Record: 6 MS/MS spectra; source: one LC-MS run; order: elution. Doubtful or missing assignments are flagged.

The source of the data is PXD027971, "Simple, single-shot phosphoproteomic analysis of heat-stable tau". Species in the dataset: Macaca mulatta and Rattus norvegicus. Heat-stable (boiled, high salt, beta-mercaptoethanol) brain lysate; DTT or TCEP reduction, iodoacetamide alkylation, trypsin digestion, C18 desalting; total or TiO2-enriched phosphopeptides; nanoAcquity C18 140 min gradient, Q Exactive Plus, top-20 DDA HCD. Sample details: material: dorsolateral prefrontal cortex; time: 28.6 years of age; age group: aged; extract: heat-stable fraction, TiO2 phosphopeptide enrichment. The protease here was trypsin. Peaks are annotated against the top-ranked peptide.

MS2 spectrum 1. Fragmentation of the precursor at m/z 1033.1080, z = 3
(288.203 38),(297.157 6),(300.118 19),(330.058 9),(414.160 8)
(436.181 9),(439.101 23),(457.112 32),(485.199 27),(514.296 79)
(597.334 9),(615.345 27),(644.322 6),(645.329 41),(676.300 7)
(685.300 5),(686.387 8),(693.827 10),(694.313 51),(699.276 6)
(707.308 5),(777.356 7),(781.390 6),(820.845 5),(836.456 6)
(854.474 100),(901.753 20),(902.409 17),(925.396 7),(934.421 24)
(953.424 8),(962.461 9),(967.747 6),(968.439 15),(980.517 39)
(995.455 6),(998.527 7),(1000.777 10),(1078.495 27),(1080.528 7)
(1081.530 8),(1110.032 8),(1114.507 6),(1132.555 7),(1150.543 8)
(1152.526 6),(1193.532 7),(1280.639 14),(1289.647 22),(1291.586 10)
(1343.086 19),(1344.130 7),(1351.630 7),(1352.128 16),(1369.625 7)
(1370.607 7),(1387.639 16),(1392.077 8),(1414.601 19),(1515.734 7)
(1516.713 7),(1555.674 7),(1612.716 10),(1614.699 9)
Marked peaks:
  288.20 y2
  514.30 y4
  615.35 y5
  686.39 y6
  854.47 y8
  1078.50 y10
  1193.53 y11
  1387.64 y13
  694.31 y13(2+)
  297.16 b3
  597.33 y5-H2O
  836.46 y8-H2O
  980.52 y10-H3PO4
  1289.65 y13-H3PO4
  1369.63 y13-H2O
  1370.61 y13-NH3
  645.33 y13-H3PO4(2+)
  685.30 y13-H2O(2+)
  777.36 y15-H3PO4(2+)
  1392.08 y26-H2O(2+)
  962.46 b10-H2O
  1612.72 b16-H3PO4
  300.12 int PSD
  414.16 int PSDN
  485.20 int PSDNA
Peptide call: AQPSDNAPAKGNKS(ph)PS(ph)PPDGS(ph)PAATPEIR (prob. 65%); else AQPS(ph)DNAPAKGNKSPS(ph)PPDGS(ph)PAATPEIR (prob. 15%); else something unlisted (prob. 20%)
Too few site-determining ions to place the modification firmly.

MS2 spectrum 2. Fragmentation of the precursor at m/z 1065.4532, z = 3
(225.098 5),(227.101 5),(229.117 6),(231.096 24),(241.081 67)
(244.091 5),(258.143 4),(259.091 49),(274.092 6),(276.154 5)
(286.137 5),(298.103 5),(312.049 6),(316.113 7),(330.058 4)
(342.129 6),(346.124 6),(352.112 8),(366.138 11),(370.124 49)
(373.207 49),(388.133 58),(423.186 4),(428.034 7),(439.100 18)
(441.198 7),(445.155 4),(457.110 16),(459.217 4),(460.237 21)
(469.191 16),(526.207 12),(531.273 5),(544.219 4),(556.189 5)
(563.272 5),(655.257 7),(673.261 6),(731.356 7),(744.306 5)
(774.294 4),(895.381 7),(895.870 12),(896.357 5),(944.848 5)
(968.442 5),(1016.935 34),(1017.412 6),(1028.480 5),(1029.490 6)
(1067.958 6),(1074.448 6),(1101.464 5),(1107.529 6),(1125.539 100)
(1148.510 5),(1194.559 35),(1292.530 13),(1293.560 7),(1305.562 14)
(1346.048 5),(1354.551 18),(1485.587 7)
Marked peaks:
  276.15 y2
  373.21 y3
  460.24 y4
  531.27 y5
  731.36 y7
  1028.48 y10
  1125.54 y11
  563.27 y11(2+)
  1292.53 y12
  1067.96 y21(2+)
  1354.55 y26(2+)
  258.14 b2
  1107.53 y11-H2O
  1194.56 y12-H3PO4
  1305.56 y26-H3PO4(2+)
  1346.05 y26-NH3(2+)
  1485.59 b14-NH3
  244.09 int EGG
  286.14 int EVG
  298.10 int GEE-H2O
  316.11 int GEE
  370.12 int EEE-H2O
  388.13 int EEE
  445.16 int GEEE
  1029.49 y10 isotope
Peptide call: EKEVGEEEEAEGGEEAAKS(ph)PPAEEAASPEK with an M+1 precursor (prob. 90%)
PTMs: phosphorylation on S19

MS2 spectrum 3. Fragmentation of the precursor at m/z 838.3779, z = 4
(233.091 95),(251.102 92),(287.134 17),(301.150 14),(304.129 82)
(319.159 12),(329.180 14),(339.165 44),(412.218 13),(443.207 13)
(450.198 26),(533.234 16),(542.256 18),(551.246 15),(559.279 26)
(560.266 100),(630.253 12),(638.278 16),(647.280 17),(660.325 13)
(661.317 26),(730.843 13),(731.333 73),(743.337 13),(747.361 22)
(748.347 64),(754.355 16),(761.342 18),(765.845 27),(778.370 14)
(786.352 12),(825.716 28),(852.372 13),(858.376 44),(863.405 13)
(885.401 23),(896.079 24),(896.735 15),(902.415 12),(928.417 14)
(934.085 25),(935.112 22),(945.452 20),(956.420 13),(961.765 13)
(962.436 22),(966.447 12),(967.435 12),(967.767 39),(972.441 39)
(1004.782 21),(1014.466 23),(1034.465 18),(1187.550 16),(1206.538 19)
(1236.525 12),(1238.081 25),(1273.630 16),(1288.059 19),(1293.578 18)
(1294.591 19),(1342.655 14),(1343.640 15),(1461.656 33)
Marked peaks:
  319.16 y3
  560.27 y6
  661.32 y7
  748.35 y8
  885.40 y9
  443.21 y9(2+)
  972.44 y10
  1206.54 y12
  1293.58 y13
  1461.66 y15
  731.33 y15(2+)
  743.34 y21(3+)
  786.35 y22(3+)
  1236.53 y23(2+)
  858.38 y24(3+)
  896.08 y25(3+)
  934.09 y26(3+)
  967.77 y27(3+)
  251.10 b2
  450.20 b4
  551.25 b5
  778.37 b7
  301.15 y3-H2O
  542.26 y6-H2O
  638.28 y13-H2O(2+)
  765.85 y16-H2O(2+)
  1187.55 y23-H3PO4(2+)
  1238.08 y24-H3PO4(2+)
  233.09 b2-H2O
  304.13 b3-H2O
  533.23 b5-H2O
  761.34 b7-NH3
  287.13 int SAQ
  329.18 int TNI
  1294.59 y13 isotope
Peptide call: YSAQTNITDES(ph)LDRKSPASSFSHSTPSGN(deam)GK (prob. 90%)
PTMs: phosphorylation on S11 and deamidation on N29

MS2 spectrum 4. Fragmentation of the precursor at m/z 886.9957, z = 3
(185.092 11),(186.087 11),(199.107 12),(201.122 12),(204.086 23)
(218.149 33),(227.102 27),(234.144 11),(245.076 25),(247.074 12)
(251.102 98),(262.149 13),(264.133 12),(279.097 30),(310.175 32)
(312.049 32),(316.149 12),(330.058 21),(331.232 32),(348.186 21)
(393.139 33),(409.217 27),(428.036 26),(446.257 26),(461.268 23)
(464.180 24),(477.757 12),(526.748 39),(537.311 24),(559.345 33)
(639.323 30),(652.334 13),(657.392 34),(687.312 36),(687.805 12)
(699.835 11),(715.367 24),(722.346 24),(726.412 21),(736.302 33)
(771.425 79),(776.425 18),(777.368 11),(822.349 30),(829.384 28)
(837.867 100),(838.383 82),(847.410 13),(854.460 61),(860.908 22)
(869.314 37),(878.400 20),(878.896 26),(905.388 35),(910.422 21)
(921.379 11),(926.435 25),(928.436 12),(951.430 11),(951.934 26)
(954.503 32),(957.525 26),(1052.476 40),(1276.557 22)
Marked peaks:
  262.15 y2
  409.22 y3
  537.31 y4
  652.33 y5
  910.42 y7
  279.10 b2
  393.14 b3
  464.18 b4
  736.30 y12-H3PO4(2+)
  905.39 b9-H2O
  251.10 a2
Peptide call: DYNASASTIS(ph)PPS(ph)S(ph)MEEDKFSR (prob. 30%); else DYNASAS(ph)TISPPS(ph)S(ph)MEEDKFSR (prob. 10%); else DYNAS(ph)ASTISPPS(ph)S(ph)MEEDKFSR (prob. 10%); else DYNASAS(ph)TIS(ph)PPSS(ph)MEEDKFSR (prob. 5%); else something unlisted (prob. 45%)
Too few site-determining ions to place the modification firmly.

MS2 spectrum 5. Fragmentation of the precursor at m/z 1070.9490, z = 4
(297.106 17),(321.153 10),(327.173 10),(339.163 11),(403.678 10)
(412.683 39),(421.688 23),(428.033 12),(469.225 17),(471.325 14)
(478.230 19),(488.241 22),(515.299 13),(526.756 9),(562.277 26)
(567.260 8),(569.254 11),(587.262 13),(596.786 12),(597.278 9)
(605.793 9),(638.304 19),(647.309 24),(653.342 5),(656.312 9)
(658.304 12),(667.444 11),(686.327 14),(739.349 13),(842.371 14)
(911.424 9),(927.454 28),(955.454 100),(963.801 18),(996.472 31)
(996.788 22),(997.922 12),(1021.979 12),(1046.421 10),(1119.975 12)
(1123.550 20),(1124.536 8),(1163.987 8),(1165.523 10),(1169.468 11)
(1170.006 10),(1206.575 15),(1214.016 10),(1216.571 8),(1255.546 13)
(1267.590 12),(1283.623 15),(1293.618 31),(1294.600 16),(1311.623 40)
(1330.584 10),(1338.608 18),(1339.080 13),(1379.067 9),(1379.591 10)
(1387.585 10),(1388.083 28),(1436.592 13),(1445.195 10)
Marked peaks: nothing assigned
Peptide call: unassigned

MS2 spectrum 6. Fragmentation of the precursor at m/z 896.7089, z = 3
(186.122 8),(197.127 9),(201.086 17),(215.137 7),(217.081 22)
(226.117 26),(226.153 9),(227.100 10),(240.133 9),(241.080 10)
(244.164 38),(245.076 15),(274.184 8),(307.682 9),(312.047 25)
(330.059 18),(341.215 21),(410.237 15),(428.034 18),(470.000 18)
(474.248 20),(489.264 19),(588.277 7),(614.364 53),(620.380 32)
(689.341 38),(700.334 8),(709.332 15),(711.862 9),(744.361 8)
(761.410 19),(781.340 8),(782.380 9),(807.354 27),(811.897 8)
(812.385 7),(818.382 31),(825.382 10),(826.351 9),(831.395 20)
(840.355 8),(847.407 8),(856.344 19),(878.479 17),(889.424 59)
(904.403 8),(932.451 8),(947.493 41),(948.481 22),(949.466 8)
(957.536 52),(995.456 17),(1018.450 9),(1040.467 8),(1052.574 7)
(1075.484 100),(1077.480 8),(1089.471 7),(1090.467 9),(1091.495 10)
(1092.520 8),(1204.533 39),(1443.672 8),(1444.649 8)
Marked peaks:
  244.16 y2
  489.26 y5
  689.34 y7
  818.38 y8
  889.42 y9
  1075.48 y11
  1204.53 y12
  226.15 y2-H2O
Peptide call: GDLKS(ph)S(ph)KAS(ph)LGSLEGEAEAEASSPK (prob. 30%); else GDLKS(ph)S(ph)KASLGS(ph)LEGEAEAEASSPK (prob. 25%); else GDLKS(ph)SKAS(ph)LGS(ph)LEGEAEAEASSPK (prob. 20%); else GDLKSS(ph)KAS(ph)LGS(ph)LEGEAEAEASSPK (prob. 10%); else something unlisted (prob. 15%)
Too few site-determining ions to place the modification firmly.